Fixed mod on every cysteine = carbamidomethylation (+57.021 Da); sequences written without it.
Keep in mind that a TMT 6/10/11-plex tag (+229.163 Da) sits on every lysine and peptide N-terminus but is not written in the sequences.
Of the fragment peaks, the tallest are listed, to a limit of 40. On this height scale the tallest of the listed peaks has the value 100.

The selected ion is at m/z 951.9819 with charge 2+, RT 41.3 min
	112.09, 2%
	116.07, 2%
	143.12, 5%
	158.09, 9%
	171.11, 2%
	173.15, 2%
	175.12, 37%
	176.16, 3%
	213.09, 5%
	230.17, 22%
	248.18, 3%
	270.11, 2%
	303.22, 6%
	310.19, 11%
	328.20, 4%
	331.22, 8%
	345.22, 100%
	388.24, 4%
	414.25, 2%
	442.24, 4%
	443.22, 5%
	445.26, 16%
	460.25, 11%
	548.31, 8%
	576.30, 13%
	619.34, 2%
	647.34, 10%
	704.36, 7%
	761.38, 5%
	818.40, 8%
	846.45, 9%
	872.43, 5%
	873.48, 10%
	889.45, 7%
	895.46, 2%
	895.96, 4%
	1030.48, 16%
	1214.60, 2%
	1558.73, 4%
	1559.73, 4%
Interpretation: TGGMAGGGPDALQTDGLR
Posterior probability: 0.99
Cleavages seen: 13 of 17; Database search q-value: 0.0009; Source protein: Synaptopodin-2 (Synpo2, Q91YE8); Neutral mass: 1901.949 Da; Order not shown by the fragments: P9-D10, A11-L12, Q13-T14, G16-L17
Identified fragments: immonium R-NH3 at 112.09, int(GL-CO) at 143.12, y1-NH3 at 158.09, int(GL) at 171.11, y1 at 175.12, int(PD) at 213.09, intact tag at 230.17, int(GPD) at 270.11, a1 at 303.22, y3-NH3 at 328.20, b1 at 331.22, y3 at 345.22, b2 at 388.24, y4-H2O at 442.24, y4-NH3 at 443.22, b3 at 445.26, y4 at 460.25, a4 at 548.31, b4 at 576.30, a5 at 619.34, b5 at 647.34, b6 at 704.36, b7 at 761.38, b8 at 818.40, y8 at 873.48, b10 at 1030.48, b12 at 1214.60, b15 at 1558.73, b15 isotope at 1559.73

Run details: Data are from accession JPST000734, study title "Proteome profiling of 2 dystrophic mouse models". The sample was sourced from Mus musculus. Digestion: trypsin. Mass spectrometer: Q Exactive. Fragmentation method: HCD.